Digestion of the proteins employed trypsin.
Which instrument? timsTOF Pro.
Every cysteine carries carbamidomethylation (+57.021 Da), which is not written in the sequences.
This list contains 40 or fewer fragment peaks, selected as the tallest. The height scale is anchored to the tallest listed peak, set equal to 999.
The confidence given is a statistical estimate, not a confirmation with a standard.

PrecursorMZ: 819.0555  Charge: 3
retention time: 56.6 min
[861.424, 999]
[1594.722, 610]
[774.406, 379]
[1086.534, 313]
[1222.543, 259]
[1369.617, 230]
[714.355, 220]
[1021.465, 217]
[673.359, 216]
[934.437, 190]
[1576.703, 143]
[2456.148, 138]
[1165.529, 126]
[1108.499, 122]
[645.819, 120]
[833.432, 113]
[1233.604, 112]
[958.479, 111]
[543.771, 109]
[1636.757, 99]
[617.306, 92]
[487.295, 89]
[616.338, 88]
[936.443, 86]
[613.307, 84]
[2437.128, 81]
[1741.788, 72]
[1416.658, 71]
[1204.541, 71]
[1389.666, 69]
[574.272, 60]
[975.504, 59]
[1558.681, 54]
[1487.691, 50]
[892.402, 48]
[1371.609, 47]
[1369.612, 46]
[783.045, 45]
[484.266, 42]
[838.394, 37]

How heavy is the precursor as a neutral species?
From (m/z − 1.00728) × 3 we get 2454.145 Da.

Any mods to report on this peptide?
Negative.

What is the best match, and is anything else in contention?
MRPVETFPQFGGSSCTGEAIQR
Estimated probability: 99%

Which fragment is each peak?
y4 (487.30) | y5 (616.34) | y6 (673.36) | y7 (774.41) | y8 (934.44) | y9 (1021.47) | y10 (1108.50) | y11 (1165.53) | y12 (1222.54) | y13 (1369.62) | y15 (1594.72) | y16 (1741.79) | b4 (484.27) | b5 (613.31) | b6 (714.36) | b7 (861.42) | b8 (958.48) | b9 (1086.53) | b9²⁺ (543.77) | b10 (1233.60) | b10²⁺ (617.31) | b11²⁺ (645.82) | y12-H2O (1204.54) | y15-H2O (1576.70) | b13-H2O (1416.66) | a7 (833.43)

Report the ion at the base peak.
The ion b7 accounts for m/z 861.424: the first 7 residues (MRPVETF), charge 1+.

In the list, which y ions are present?
y4, y5, y6, y7, y8, y9, y10, y11, y12, y13, y15 and y16.